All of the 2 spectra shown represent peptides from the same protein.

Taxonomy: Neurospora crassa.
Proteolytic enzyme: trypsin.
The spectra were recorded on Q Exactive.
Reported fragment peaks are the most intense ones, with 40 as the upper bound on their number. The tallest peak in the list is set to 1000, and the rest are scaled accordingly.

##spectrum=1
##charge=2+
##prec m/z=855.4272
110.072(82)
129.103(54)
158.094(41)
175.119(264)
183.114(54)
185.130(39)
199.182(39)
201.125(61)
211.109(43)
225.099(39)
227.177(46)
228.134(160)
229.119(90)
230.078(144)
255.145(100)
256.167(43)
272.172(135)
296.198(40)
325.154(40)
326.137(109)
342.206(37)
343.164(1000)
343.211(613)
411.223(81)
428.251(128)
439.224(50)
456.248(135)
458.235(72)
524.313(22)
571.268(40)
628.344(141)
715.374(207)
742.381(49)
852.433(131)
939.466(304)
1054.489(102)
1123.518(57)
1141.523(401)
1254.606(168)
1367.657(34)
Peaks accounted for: y1 +R 175.119, y2 +P 272.172, y3 +A 343.211, y4 +D 458.235, y6 +GI 628.344, y7 +S 715.374, y8 +H 852.433, y9 +S 939.466, y10 +D 1054.489, y11 +S 1141.523, y11²⁺ 571.268, y12 +L 1254.606, b2 +LN 228.134, b3 +D 343.164, b4 +L 456.248, b13 1367.657, y1-NH3 158.094, y2-NH3 255.145, y11-H2O 1123.518, b2-NH3 211.109, b3-H2O 325.154, b3-NH3 326.137, b4-NH3 439.224, a4 428.251, int. LS-H2O 183.114, int. LL-CO 199.182, int. LS 201.125, int. SH 225.099, int. LL 227.177, int. DL 229.119, int. ND 230.078, imm(H) 110.072
Best candidate: LNDLLSDSHSGIDAPR
How sure: confident
Other possibilities: none found

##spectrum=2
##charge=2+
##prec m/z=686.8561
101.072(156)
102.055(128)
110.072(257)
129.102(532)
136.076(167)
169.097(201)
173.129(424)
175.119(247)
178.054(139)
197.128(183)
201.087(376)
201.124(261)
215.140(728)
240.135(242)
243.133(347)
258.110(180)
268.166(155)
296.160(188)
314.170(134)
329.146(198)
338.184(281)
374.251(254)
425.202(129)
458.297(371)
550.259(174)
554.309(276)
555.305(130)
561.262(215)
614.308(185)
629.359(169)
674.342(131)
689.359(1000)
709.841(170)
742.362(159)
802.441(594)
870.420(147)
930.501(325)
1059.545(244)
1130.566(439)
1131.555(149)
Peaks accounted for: y3 +ARK 374.251, y6 +GEE 689.359, y7 +I 802.441, y8 +Q 930.501, y9 +E 1059.545, y10 +A 1130.566, b2 +EL 243.133, b3 +A 314.170, b8 870.420, y1-H2O 129.102, b3-H2O 296.160, b4-H2O 425.202, a1 102.055, a2 215.140, int. AE 201.087, int. EQ 258.110, int. AEQ 329.146, imm(Q) 101.072
Best candidate: ELAEQIGEEARK
How sure: confident
Other possibilities: none found

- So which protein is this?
  ATP-dependent RNA helicase cyt-19, mitochondrial (cyt-19, Q1K8F7).

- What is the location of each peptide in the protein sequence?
  ELAEQIGEEARK (168-179), LNDLLSDSHSGIDAPR (219-234).

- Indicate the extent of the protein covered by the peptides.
  The sequence coverage is 28 of 626 residues, equal to 4%.